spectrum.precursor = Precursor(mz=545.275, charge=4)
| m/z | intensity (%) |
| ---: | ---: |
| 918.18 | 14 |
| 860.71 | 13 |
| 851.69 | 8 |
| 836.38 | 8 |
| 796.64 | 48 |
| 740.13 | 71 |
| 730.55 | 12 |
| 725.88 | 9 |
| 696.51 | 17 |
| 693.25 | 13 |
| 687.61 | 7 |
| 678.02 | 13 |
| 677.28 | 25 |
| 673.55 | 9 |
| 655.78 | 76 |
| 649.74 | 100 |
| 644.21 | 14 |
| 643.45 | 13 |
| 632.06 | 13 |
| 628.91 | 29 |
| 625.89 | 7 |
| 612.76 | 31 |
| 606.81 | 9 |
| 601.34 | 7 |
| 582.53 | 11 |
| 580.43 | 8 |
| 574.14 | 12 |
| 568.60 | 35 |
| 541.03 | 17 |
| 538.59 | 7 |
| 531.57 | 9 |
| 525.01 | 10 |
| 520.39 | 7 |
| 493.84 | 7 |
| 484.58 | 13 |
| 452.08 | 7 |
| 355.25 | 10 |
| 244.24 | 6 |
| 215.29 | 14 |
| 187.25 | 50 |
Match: TLEDQLSEVKAKEEEHHR
Posterior probability: 99%
Modifications: none
Chemical formula: C91H148N28O34
Theoretical neutral mass: 2177.0713 Da
Explained intensity: 53%
Cleavages seen: 10 of 17
Peak annotations: 187.25 a2 | 215.29 b2 | 493.84 y12^3 | 531.57 y13^3 | 541.03 prec-H2O^4 | 582.53 y9^2 | 612.76 y15^3 | 632.06 y10^2 | 655.78 y16^3 | 693.25 y17^3 | 696.51 y11^2 | 740.13 y12^2 | 796.64 y13^2 | 836.38 y6 | 851.69 y14-H2O^2 | 860.71 y14^2 | 918.18 y15^2

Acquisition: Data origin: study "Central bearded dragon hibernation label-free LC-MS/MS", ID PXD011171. Taxon: Pogona vitticeps. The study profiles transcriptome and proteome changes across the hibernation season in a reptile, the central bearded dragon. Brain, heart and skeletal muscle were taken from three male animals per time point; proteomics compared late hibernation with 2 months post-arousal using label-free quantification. Peptides were produced with trypsin as the protease. Instrument for these spectra: Orbitrap Fusion Lumos. Fragments were measured at unit resolution, so match them within 0.5 m/z.